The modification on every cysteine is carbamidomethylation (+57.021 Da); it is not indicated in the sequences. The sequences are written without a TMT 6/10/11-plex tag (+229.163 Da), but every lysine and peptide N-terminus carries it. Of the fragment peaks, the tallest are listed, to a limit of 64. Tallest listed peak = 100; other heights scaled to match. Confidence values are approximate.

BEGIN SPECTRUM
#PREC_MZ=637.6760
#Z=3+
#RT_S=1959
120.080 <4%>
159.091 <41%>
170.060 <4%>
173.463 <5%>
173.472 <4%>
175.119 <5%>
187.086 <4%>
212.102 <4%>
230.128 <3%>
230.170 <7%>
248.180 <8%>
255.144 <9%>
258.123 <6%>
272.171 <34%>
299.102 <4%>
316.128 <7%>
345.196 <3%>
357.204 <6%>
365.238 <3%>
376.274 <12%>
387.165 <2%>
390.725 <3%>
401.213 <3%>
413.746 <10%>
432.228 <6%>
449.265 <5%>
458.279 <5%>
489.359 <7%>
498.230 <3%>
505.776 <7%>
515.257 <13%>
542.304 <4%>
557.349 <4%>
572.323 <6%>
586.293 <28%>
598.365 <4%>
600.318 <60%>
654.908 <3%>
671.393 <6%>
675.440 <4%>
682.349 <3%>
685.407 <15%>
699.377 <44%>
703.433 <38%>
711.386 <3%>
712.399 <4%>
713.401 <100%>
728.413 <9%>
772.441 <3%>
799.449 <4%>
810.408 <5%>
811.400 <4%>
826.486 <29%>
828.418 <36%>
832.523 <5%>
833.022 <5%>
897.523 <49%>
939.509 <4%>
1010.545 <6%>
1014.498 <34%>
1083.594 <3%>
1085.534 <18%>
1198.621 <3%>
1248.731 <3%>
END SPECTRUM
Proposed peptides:
1. DSPAILAWELANEPR | 99%
Mods: only the fixed ones | Precursor mass error: -2.0 ppm | Share of listed intensity explained: 74% | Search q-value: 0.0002 | From protein: Mannan endo-1,4-beta-mannosidase A (CTHT_0000550, G0RYT9) | Location: 197-211 | Organism: Chaetomium thermophilum | Precursor neutral mass: 1910.006 Da
Fragment ions:
* 159.09 = immonium W
* 175.12 = y1+
* 230.13 = internal-AW-CO
* 230.17 = cleaved tag
* 255.14 = y2-NH3+
* 258.12 = internal-AW
* 272.17 = y2+
* 316.13 = internal-WE
* 345.20 = b1+
* 387.17 = internal-AWE
* 401.21 = y3+
* 432.23 = b2+
* 498.23 = y4-NH3+
* 515.26 = y4+
* 572.32 = a4+
* 586.29 = y5+
* 600.32 = b4+
* 682.35 = y6-NH3+
* 685.41 = a5+
* 699.38 = y6+
* 713.40 = b5+
* 810.41 = y7-H2O+
* 811.40 = y7-NH3+
* 826.49 = b6+
* 828.42 = y7+
* 897.52 = b7+
* 1014.50 = y8+
* 1083.59 = b8+
* 1085.53 = y9+
* 1198.62 = y10+

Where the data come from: Sample organism: Thermochaetoides thermophila. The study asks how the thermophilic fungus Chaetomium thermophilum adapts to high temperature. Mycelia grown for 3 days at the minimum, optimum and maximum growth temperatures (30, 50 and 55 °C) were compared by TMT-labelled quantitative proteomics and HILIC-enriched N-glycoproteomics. Recorded for this sample: strain: CGMCC 3.17990; material: mycelium; medium: CCM medium; time: 3 days growth; temperature: 30, 50 and 55 °C mixed in one TMT set; fraction: 15. Digestion protease: trypsin. The instrument was Q Exactive Plus, and the fragmentation method was HCD.